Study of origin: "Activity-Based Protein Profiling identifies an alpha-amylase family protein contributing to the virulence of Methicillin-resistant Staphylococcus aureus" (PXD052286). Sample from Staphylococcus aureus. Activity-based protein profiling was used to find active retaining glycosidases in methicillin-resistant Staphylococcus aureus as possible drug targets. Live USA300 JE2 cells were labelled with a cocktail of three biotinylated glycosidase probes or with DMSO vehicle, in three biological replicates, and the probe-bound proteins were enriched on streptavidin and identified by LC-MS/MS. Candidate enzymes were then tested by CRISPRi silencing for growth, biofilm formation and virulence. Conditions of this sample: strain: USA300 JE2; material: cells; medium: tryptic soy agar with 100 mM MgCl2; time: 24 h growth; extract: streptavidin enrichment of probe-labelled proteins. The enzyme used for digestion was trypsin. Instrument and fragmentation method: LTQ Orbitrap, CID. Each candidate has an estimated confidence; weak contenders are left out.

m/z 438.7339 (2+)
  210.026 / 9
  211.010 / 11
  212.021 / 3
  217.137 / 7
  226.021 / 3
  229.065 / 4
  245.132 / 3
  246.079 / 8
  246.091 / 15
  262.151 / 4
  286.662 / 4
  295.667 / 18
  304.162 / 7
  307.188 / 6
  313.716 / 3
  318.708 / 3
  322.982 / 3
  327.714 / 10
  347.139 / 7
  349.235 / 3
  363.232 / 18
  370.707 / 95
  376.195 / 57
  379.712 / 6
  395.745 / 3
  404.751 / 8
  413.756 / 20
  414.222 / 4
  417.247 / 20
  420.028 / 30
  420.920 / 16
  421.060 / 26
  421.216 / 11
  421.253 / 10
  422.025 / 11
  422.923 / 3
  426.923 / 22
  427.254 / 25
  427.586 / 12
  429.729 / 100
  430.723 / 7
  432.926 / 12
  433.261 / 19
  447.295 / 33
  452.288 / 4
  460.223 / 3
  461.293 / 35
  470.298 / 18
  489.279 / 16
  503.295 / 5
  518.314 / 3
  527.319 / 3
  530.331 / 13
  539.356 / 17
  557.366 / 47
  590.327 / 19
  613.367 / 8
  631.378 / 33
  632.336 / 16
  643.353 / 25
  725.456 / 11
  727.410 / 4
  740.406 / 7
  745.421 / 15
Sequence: MNTLIER (99%)
Molecular formula: C36H65N11O12S
Mass error: -0.3 ppm
Share of listed intensity explained: 23%
Measured neutral mass: 875.453 Da
Order not fixed by the main ion series: E6-R7
Annotated peaks:
  210.026 / 9 = ?
  211.010 / 11 = ?
  212.021 / 3 = ?
  217.137 / 7 = ?
  226.021 / 3 = ?
  229.065 / 4 = b2-NH3
  245.132 / 3 = ?
  246.079 / 8 = ?
  246.091 / 15 = b2
  262.151 / 4 = ?
  286.662 / 4 = ?
  295.667 / 18 = ?
  304.162 / 7 = y2
  307.188 / 6 = y5-H2O++
  313.716 / 3 = ?
  318.708 / 3 = ?
  322.982 / 3 = ?
  327.714 / 10 = ?
  347.139 / 7 = b3
  349.235 / 3 = ?
  363.232 / 18 = ?
  370.707 / 95 = ?
  376.195 / 57 = ?
  379.712 / 6 = ?
  395.745 / 3 = ?
  404.751 / 8 = ?
  413.756 / 20 = ?
  414.222 / 4 = ?
  417.247 / 20 = y3
  420.028 / 30 = ?
  420.920 / 16 = ?
  421.060 / 26 = ?
  421.216 / 11 = ?
  421.253 / 10 = ?
  422.025 / 11 = ?
  422.923 / 3 = ?
  426.923 / 22 = ?
  427.254 / 25 = ?
  427.586 / 12 = ?
  429.729 / 100 = precursor-H2O++
  430.723 / 7 = ?
  432.926 / 12 = ?
  433.261 / 19 = ?
  447.295 / 33 = ?
  452.288 / 4 = ?
  460.223 / 3 = b4
  461.293 / 35 = ?
  470.298 / 18 = ?
  489.279 / 16 = ?
  503.295 / 5 = ?
  518.314 / 3 = ?
  527.319 / 3 = ?
  530.331 / 13 = y4
  539.356 / 17 = ?
  557.366 / 47 = ?
  590.327 / 19 = ?
  613.367 / 8 = y5-H2O
  631.378 / 33 = y5
  632.336 / 16 = ?
  643.353 / 25 = ?
  725.456 / 11 = ?
  727.410 / 4 = y6-H2O
  740.406 / 7 = ?
  745.421 / 15 = y6